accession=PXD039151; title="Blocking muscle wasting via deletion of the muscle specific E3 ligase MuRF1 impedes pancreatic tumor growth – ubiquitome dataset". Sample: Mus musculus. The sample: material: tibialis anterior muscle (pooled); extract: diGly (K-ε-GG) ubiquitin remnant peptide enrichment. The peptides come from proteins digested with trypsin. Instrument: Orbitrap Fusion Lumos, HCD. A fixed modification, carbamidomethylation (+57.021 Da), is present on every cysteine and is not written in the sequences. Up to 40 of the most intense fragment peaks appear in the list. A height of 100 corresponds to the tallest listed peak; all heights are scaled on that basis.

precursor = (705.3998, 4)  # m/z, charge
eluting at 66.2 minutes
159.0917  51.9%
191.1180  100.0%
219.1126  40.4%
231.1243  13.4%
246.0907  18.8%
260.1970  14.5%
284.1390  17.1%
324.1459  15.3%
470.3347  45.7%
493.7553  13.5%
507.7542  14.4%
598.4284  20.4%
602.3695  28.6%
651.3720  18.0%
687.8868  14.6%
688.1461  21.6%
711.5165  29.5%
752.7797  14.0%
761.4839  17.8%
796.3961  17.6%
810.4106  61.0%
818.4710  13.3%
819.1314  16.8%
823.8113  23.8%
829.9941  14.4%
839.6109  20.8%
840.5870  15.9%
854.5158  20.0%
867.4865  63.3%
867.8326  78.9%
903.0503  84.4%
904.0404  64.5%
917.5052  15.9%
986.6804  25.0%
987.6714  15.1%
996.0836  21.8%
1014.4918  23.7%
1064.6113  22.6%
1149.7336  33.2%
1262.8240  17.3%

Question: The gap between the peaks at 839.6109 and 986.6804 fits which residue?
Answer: gap=147.0695; residue=phenylalanine (F); residue mass=147.0684

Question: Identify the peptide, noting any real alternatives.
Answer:
- AFMNVKHWPWMKLYFKIKPLLK (confidence 99%)

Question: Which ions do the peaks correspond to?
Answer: 159.0917 (immonium W), 191.1180 (a2), 219.1126 (b2), 246.0907 (int MN), 260.1970 (y2), 284.1390 (int WP), 324.1459 (int HW), 470.3347 (y4), 507.7542 (b8^2), 598.4284 (y5), 602.3695 (y14^3), 711.5165 (y6), 752.7797 (y17^3), 761.4839 (y12^2), 810.4106 (b7-H2O), 823.8113 (y19^3), 839.6109 (y7), 854.5158 (y13^2), 867.4865 (y20^3), 903.0503 (y14^2), 986.6804 (y8), 996.0836 (y15^2), 1014.4918 (b8), 1064.6113 (y16^2), 1149.7336 (y9), 1262.8240 (y10)

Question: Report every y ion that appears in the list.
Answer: y2, y4, y5, y6, y7, y8, y9, y10, y12, y13, y14, y15, y16, y17, y19 and y20.

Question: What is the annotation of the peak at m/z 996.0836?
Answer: The annotation at m/z 996.0836 is y15^2, which stands for the last 15 residues (WPWMKLYFKIKPLLK), charge 2+.